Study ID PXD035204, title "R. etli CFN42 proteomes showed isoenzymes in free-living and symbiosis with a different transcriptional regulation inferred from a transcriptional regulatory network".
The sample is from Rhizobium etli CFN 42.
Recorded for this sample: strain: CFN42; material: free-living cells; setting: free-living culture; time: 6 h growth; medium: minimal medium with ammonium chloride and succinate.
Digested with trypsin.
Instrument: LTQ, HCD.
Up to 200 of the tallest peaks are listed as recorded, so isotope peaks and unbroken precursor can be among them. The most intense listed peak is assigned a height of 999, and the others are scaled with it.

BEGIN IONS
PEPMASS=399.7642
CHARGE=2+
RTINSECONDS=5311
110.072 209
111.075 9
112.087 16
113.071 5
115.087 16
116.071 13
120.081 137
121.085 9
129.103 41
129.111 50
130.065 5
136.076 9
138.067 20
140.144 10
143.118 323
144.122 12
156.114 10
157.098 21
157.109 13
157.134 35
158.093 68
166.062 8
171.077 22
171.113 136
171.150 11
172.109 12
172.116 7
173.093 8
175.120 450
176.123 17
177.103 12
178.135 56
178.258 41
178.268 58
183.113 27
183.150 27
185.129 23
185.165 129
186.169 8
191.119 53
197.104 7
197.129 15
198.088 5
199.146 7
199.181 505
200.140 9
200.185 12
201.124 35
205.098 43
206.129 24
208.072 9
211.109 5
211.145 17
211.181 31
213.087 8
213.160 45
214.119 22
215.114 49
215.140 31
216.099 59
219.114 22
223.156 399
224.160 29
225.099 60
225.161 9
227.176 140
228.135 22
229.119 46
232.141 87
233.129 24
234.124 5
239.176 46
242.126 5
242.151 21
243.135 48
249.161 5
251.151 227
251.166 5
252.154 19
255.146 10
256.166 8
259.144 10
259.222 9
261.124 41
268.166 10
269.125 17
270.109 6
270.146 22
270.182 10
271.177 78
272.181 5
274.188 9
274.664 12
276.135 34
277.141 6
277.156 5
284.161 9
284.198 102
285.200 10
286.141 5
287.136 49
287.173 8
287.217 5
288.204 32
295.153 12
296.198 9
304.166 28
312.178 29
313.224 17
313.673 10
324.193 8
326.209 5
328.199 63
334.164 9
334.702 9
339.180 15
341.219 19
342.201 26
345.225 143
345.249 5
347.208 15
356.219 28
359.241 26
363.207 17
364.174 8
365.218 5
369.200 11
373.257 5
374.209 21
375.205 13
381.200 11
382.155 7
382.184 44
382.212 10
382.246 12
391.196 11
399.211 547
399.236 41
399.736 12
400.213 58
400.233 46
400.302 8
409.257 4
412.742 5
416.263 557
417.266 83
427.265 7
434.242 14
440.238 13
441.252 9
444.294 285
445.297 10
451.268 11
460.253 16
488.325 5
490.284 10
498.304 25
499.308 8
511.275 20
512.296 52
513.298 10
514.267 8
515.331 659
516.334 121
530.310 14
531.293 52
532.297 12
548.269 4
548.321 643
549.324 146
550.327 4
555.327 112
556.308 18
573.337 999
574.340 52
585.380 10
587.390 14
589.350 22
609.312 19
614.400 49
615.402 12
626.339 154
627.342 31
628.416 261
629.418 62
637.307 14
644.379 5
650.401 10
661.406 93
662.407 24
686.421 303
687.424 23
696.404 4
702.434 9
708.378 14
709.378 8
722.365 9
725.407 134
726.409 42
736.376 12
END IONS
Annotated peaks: y5+ 515.331 | y4+ 416.263 | y1+ 175.120 | a2+ 143.118 | y6+ 628.416 | b2+ 171.113 | y5+ isotope 516.334 | b3+ 284.198 | y4+ isotope 417.266 | y2-NH3+ 271.177 | y1-NH3+ 158.093 | y6+ isotope 629.418 | y2+ 288.204 | y3+ 359.241 | y5-NH3+ 498.304 | int. VGA 228.135 | int. GAI 242.151 | int. IVGA 341.219 | y1+ isotope 176.123 | imm. R-NH3 112.087 | y1-H2O+ 157.109 | a2+ isotope 144.122 | b3+ isotope 285.200 | int. IVG 270.182 | y5-NH3+ isotope 499.308 | b2+ isotope 172.116 | y2-NH3+ isotope 272.181
Proposed peptides:
- GLIVGAIR (confidence 99%)
Modifications: none
Formula: C36H67N11O9
Precursor mass error: +1.9 ppm
Share of listed intensity explained: 27%
Bonds covered: 6 of 7
From protein: DNA mismatch repair protein MutL (mutL, Q2KBX7)
Location: 314-321
Species: Rhizobium etli
Measured neutral mass: 797.514 Da
Order not shown by the fragments: G1-L2
Likely interfering peptide: VAFGVVNLSHR (3+, m/z 400.23): y2+ 312.178 | b4+ 375.205 | y3+ 399.211 | y4+ 512.296 | b6+ 573.337 | y5+ 626.339 | y6+ 725.407